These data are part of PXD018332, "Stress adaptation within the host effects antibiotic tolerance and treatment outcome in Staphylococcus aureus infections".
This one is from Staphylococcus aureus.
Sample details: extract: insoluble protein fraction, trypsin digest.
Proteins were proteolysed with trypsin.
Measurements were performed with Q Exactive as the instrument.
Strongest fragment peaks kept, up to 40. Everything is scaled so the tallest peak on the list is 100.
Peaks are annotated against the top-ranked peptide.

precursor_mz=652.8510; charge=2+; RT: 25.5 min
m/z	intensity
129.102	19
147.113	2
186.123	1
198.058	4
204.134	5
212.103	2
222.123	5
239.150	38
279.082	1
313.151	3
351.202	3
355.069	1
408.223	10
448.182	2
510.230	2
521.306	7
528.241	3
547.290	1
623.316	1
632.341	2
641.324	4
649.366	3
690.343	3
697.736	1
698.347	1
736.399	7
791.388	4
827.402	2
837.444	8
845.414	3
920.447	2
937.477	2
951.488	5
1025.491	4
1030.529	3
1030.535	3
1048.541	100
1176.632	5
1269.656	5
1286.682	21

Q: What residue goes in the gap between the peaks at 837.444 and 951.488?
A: Gap 114.044: asparagine (N), residue mass 114.043.

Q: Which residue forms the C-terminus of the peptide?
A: The residue is lysine (K).

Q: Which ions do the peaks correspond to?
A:
ion	m/z
y1 +K	147.113
y2 +G	204.134
y3 +F	351.202
y4 +G	408.223
y5 +L	521.306
y6 +Q	649.366
y7 +S	736.399
y8 +T	837.444
y9 +N	951.488
y10 +P	1048.541
y11 +K	1176.632
y1-H2O	129.102
y2-H2O	186.123
y6-NH3	632.341
y10-H2O	1030.529
b2-H2O	239.150
b9-NH3	937.477
int. PN	212.103
int. PNT	313.151
int. PNTSQ	528.241
int. PNTSQL	641.324

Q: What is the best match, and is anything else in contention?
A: QKPNTSQLGFGK (prob. 0.99)